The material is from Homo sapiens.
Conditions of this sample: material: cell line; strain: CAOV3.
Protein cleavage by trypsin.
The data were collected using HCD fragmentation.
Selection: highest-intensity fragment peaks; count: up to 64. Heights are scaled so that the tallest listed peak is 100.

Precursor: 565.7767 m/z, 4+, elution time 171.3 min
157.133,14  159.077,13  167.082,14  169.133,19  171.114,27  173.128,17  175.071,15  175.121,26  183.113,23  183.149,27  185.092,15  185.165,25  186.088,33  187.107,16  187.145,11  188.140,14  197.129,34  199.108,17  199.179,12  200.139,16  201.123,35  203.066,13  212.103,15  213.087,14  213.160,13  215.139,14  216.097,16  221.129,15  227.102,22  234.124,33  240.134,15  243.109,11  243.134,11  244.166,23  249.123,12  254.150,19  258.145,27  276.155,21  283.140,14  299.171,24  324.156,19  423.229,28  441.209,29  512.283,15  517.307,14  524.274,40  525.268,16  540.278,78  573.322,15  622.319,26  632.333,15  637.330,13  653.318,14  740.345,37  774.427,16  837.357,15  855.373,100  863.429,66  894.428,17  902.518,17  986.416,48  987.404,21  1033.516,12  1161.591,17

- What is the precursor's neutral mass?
  2259.078 Da, the result of (m/z minus 1.00728) times 4.

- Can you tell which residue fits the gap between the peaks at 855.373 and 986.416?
  The gap amounts to 131.043; the matching residue is methionine (M) at residue mass 131.040.

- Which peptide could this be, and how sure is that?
  TTTHVPPELGQIMDSETFEK (very high)

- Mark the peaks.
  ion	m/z
b2-H2O	185.092
b4-H2O^2	212.103
y2-H2O	258.145
y2	276.155
int LGQ	299.171
int PPE	324.156
y3	423.229
b4	441.209
a5	512.283
y4	524.274
int PELGQ	525.268
b5	540.278
int PPELGQ	622.319
b6	637.330
y5	653.318
y6	740.345
y7-H2O	837.357
y7	855.373
b8	863.429
y8	986.416
b11	1161.591

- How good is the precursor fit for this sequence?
  Computed m/z 565.7755, giving +2.1 ppm error.

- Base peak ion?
  m/z 855.373 is identified as y7, representing the last 7 residues (DSETFEK), charge 1+.

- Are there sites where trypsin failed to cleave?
  None.